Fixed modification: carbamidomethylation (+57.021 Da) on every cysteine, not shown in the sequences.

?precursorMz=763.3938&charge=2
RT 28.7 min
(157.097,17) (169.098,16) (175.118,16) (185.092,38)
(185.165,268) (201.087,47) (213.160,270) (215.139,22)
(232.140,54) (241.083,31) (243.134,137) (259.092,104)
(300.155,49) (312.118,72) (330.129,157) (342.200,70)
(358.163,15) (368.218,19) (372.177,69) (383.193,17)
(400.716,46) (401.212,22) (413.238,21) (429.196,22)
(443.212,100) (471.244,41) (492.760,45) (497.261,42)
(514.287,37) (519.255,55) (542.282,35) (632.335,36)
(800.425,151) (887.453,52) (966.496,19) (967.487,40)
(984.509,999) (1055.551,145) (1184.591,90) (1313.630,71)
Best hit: VLEEAPSPALSAEGR (0.99)
Modifications: none | Elemental formula: C65H108N18O24 | Theoretical neutral mass: 1524.7784 Da | Mass error: -3.5 ppm | Share of listed intensity explained: 94% | Bonds covered: 10 of 14 | Organism: Caulobacter vibrioides | Precursor neutral mass: 1524.773 Da | Stretches of unproven order: V1-L2, P8-A9, S11-E13
What each peak is:
(157.097,17)(internal-PS-28) (169.098,16)(internal-AP) (175.118,16)(y(1)) (185.092,38)(internal-PS)
(185.165,268)(a(2)) (201.087,47)(internal-EA) (213.160,270)(b(2)) (215.139,22)(internal-LE-28)
(232.140,54)(y(2)) (241.083,31)(internal-EE-18) (243.134,137)(internal-LE) (259.092,104)(internal-EE)
(300.155,49)(unassigned) (312.118,72)(internal-EEA-18) (330.129,157)(internal-EEA) (342.200,70)(b(3))
(358.163,15)(unassigned) (368.218,19)(unassigned) (372.177,69)(internal-LEE) (383.193,17)(unassigned)
(400.716,46)(y(8)^2+) (401.212,22)(unassigned) (413.238,21)(unassigned) (429.196,22)(unassigned)
(443.212,100)(internal-LEEA) (471.244,41)(b(4)) (492.760,45)(y(10)^2+) (497.261,42)(unassigned)
(514.287,37)(a(5)) (519.255,55)(y(5)) (542.282,35)(b(5)) (632.335,36)(y(6))
(800.425,151)(y(8)) (887.453,52)(y(9)) (966.496,19)(y(10)-18) (967.487,40)(y(10)-17)
(984.509,999)(y(10)) (1055.551,145)(y(11)) (1184.591,90)(y(12)) (1313.630,71)(y(13))

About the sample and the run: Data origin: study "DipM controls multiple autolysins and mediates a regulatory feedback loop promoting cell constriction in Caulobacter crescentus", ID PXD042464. The sample was taken from Caulobacter vibrioides. Sample conditions: strain: NA1000 derivative; material: cells; extract: anti-FLAG co-immunoprecipitation after formaldehyde crosslinking. Proteolysis was carried out with trypsin. Spectra were acquired by HCD fragmentation; the instrument was Q Exactive Plus.